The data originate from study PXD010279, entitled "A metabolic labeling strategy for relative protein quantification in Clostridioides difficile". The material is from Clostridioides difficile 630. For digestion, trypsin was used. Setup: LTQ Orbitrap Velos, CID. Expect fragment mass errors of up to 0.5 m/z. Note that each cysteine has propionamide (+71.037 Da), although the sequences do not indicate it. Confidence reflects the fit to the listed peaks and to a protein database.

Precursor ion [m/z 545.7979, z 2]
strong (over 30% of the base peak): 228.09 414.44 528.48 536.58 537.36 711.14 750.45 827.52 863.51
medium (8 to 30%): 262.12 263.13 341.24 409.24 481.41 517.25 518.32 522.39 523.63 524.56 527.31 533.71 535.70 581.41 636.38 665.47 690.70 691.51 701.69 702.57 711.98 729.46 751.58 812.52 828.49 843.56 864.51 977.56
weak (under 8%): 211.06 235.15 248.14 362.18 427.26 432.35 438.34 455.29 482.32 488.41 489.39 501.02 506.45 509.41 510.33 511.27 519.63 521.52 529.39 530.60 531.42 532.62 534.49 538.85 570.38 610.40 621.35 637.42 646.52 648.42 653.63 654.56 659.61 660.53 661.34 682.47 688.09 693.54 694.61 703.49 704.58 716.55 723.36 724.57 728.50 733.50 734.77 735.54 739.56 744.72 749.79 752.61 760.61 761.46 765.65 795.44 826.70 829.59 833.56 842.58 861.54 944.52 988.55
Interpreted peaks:
- y(2), 262.12
- y(3), 409.24
- y(4), 522.39
- y(5), 636.38
- y(6), 750.45
- y(7), 863.51
- y(8), 977.56
- b(2), 228.09
- b(3), 341.24
- b(4), 455.29
- b(6), 682.47
- b(8), 944.52
- b(2)-NH3, 211.06
- b(4)-NH3, 438.34
- b(6)-NH3, 665.47
- b(7)-NH3, 812.52
- parent-H2O²⁺, 536.58
- y(5)+i, 637.42
- y(6)+i, 751.58
- y(7)+i, 864.51
Proposed peptides: {"LNINNLFDK": "very high"}
Chemical formula: C49H79N13O15
Mass error: -0.6 ppm
Share of listed intensity explained: 35%
Organism: Clostridioides difficile
Order not fixed by the main ion series: none